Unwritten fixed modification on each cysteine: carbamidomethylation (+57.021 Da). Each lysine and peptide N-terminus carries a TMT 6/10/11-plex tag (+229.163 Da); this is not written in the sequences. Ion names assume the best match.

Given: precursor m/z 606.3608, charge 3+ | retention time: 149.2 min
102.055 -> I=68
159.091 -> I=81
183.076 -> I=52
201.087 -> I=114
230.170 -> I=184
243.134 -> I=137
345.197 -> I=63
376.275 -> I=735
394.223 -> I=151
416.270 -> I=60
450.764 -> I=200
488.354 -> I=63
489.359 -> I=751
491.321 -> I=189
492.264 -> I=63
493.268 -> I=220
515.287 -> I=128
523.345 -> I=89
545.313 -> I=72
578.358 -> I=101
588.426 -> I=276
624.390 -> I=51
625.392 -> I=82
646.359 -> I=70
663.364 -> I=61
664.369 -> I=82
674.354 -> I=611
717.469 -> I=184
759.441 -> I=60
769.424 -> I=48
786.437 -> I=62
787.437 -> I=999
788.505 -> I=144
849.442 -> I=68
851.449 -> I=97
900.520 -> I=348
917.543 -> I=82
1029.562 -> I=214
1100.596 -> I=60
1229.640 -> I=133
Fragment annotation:
376.275  y(1) +K
489.359  y(2) +L
588.426  y(3) +V
717.469  y(4) +E
788.505  y(5) +A
917.543  y(6) +E
416.270  b(2) +SV
545.313  b(3) +E
674.354  b(4) +E
787.437  b(5) +L
900.520  b(6) +L
1029.562  b(7) +E
1100.596  b(8) +A
1229.640  b(9) +E
450.764  y(6)-17(2+)
769.424  b(5)-18
646.359  a(4)
759.441  a(5)
183.076  int. EA-18
201.087  int. EA
243.134  int. EL
102.055  E immonium
230.170  whole tag
Interpretation: SVEELLEAEVLK, 99%
PTMs: only the fixed ones | Molecular formula: C76[13C]8H143N15[15N]2O26 | Monoisotopic mass: 1816.0599 Da | Precursor mass error: +0.4 ppm | Bonds covered: 10 of 11 | Protein match: Ribosome receptor lysine/proline rich domain-containing protein (KTN1, A0ABI7YP03) | Position in protein: 789-800 | Species: Felis catus | Observed mass: 1816.061 Da

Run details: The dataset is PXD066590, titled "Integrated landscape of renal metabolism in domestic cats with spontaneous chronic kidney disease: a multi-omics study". Sample source (organism): Felis catus. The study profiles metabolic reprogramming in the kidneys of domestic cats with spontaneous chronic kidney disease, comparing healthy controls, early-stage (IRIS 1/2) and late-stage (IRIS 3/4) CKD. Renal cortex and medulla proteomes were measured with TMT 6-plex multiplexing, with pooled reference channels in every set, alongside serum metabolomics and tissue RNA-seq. The sample: material: kidney medulla. The proteins had been digested by trypsin. Instrument = Orbitrap Fusion Lumos.